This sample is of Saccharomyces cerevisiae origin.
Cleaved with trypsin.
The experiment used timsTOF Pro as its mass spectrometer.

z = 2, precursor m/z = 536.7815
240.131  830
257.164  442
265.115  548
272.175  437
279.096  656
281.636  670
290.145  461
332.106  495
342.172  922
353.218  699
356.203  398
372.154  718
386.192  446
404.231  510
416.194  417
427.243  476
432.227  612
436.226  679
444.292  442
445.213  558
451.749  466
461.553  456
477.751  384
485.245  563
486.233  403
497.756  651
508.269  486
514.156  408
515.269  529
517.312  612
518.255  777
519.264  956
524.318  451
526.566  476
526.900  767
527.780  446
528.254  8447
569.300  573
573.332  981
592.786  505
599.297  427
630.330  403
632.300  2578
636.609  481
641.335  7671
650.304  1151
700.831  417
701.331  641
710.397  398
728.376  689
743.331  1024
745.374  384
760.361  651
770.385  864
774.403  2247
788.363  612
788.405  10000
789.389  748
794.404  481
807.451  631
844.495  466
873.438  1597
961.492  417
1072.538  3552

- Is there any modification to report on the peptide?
  None.

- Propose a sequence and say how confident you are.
  - GNIFLTHDR [98%]

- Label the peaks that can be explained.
  * 290.15 = y2
* 528.25 = y4
* 641.34 = y5
* 788.41 = y6
* 508.27 = y8^2
* 432.23 = b4
* 770.39 = y6-H2O
* 386.19 = y6-NH3^2
* 257.16 = a3
* 404.23 = a4
* 527.78 = p-H2O^2

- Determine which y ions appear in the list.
  y2, y4, y5, y6 and y8.